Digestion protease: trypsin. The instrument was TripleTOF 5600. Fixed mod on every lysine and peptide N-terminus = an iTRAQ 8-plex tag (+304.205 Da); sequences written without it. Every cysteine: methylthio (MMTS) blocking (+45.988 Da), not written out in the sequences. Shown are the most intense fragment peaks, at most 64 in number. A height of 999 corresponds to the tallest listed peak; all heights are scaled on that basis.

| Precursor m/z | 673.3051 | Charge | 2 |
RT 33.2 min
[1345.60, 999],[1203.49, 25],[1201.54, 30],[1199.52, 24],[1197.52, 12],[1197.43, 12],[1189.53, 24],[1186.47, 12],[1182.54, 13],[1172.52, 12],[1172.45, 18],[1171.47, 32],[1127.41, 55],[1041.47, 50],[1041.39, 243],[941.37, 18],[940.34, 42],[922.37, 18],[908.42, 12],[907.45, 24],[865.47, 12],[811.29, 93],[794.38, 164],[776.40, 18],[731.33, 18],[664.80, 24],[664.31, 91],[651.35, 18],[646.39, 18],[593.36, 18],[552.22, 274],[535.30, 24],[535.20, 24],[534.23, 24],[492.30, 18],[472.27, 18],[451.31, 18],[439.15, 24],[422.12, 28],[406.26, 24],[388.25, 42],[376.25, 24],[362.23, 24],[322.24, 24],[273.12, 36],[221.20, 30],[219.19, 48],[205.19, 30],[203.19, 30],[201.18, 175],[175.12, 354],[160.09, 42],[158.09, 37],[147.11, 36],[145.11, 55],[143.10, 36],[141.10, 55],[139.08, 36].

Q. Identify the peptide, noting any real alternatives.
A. TEGSDLCDR, 99%

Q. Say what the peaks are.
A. parent at 1345.60 | y1 at 175.12 | y4 at 552.22 | b5 at 794.38 | y7 at 811.29 | parent-H2O(2+) at 664.31 | y8 at 940.34 | y1-NH3 at 158.09 | y2-NH3 at 273.12 | b8 at 1171.47 | y3-NH3 at 422.12 | b6 at 907.45 | b1 at 406.26 | y3 at 439.15 | y4-H2O at 534.23 | y4-NH3 at 535.20 | b2 at 535.30 | parent-NH3(2+) at 664.80

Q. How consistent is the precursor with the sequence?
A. Referenced to the computed m/z of 673.3051, the error is 0.0 ppm.

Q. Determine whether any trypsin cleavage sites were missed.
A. No, none.